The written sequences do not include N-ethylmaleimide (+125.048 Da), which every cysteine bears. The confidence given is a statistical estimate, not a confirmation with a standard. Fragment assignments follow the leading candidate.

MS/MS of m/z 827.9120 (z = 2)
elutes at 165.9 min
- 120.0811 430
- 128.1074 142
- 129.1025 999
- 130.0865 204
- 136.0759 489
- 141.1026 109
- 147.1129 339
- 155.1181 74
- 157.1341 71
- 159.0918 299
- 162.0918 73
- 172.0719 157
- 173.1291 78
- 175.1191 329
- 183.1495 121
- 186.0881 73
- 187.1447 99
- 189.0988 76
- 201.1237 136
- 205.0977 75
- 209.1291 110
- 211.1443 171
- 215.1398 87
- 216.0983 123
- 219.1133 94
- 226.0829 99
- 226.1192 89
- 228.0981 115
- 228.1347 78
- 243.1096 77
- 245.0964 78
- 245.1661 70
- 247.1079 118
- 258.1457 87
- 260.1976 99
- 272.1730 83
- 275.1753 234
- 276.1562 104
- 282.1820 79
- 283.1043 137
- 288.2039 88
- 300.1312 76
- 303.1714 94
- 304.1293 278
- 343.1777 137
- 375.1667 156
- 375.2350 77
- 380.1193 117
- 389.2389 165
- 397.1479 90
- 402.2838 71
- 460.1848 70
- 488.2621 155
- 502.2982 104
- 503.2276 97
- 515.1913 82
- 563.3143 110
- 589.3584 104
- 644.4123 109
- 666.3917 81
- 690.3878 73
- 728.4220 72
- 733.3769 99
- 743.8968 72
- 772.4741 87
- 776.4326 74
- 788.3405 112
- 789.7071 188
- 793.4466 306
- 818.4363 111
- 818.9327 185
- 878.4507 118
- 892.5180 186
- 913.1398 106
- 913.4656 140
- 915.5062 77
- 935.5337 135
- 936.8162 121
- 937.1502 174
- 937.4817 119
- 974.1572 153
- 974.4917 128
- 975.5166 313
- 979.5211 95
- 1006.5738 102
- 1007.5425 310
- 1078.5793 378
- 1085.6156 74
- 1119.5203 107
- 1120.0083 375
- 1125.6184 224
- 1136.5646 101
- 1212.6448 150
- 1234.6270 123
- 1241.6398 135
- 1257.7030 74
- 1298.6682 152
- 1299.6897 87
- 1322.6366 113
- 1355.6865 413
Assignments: y1-H2O at 129.1025, Y immonium at 136.0759, F immonium at 120.0811, y13 at 1355.6865, y10 at 1078.5793, y1 at 147.1129, y9 at 1007.5425, y7 at 793.4466, y1-NH3 at 130.0865, y8 at 892.5180, y3 at 389.2389, b2 at 172.0719, y12 at 1298.6682, b3-NH3 at 283.1043, y11 at 1241.6398, y2 at 276.1562, y5 at 589.3584, y14-H2O^2+ at 733.3769, b5-NH3 at 397.1479, y2-H2O at 258.1457, QGG internal at 243.1096, b3 at 300.1312
Sequences that fit:
  GNQGGYADVGFSILEK	0.90
Modified residues: none | Monoisotopic mass: 1653.7999 Da | Precursor error: +5.8 ppm | Cleavages seen: 12 of 15 | Precursor neutral mass: 1653.809 Da | Residues whose order the peaks leave open: G1-N2, G10-F11, S12-I13

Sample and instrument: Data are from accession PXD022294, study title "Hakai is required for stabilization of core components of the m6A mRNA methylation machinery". Species: Drosophila melanogaster. Experimental condition: strain: S2R+; material: cells; genotype: control knockdown (lacZ dsRNA). Digestion protease: trypsin. Measured on Q Exactive Plus (HCD).